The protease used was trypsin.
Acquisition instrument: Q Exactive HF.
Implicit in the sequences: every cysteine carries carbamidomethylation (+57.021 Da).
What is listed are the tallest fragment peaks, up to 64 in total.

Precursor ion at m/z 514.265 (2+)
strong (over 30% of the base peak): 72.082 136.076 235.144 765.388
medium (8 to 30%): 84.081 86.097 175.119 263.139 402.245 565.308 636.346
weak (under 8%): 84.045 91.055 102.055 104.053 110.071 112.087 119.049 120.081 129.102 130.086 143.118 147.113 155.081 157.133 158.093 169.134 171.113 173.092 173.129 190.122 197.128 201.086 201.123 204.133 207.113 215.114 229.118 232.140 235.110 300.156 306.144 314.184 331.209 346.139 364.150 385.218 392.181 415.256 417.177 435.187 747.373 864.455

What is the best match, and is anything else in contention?
YVEAYAVGR - firm, 99%

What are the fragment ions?
72.082 [immonium V]; 84.045 [immonium E-H2O]; 102.055 [immonium E]; 112.087 [immonium R-NH3]; 136.076 [immonium Y]; 143.118 [int AV-CO]; 158.093 [y1-NH3]; 171.113 [int AV]; 173.092 [int EA-CO]; 175.119 [y1]; 201.086 [int EA]; 201.123 [int VE-CO]; 207.113 [int AY-CO]; 215.114 [y2-NH3]; 229.118 [int VE]; 232.140 [y2]; 235.110 [int AY]; 235.144 [a2]; 263.139 [b2]; 300.156 [int VEA]; 306.144 [int AYA]; 314.184 [y3-NH3]; 331.209 [y3]; 346.139 [int EAY-H2O]; 364.150 [int EAY]; 385.218 [y4-NH3]; 392.181 [b3]; 402.245 [y4]; 435.187 [int EAYA]; 565.308 [y5]; 636.346 [y6]; 747.373 [y7-H2O]; 765.388 [y7]; 864.455 [y8]